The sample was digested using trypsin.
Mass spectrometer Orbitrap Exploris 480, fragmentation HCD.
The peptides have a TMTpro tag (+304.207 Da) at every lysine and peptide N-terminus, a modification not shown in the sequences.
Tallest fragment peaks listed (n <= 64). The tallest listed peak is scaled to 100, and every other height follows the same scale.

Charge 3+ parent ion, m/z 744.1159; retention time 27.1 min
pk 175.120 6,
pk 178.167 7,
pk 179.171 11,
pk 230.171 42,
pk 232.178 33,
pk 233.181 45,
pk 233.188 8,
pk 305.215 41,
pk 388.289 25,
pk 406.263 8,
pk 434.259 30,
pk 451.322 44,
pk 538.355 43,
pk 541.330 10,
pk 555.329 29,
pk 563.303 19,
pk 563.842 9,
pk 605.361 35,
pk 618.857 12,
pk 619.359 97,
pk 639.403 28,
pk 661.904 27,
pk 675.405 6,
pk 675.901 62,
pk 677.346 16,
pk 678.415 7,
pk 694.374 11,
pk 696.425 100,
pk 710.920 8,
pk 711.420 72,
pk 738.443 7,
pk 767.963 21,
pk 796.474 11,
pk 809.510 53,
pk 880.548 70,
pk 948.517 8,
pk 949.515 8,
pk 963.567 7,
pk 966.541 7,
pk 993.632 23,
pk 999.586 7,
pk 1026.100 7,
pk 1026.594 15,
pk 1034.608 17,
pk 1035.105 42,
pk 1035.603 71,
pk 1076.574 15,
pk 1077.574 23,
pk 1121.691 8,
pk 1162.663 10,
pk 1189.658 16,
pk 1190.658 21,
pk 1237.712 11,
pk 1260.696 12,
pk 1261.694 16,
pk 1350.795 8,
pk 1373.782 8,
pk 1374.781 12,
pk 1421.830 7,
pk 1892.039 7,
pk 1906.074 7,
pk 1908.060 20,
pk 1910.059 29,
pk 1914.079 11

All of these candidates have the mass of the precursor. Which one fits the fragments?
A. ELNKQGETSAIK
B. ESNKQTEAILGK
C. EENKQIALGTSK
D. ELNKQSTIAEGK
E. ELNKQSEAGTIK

Option C: EENKQIALGTSK. The number of matched b and y ions is 2 for A, 2 for B, 20 for C, 2 for D and 2 for E.

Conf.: 99%
Fragment assignments:
y1: 451.322
y2: 538.355
y3: 639.403
y4: 696.425
y5: 809.510
y6: 880.548
y7: 993.632
y8: 1121.691
b1: 434.259
b2: 563.303
b3: 677.346
b4(2+): 555.329
b5: 1237.712
b5(2+): 619.359
b6: 1350.795
b6(2+): 675.901
b7: 1421.830
b7(2+): 711.420
b8(2+): 767.963
b9(2+): 796.474
y4-H2O: 678.415
a1: 406.263
precursor-NH3(3+): 738.443
whole tag: 305.215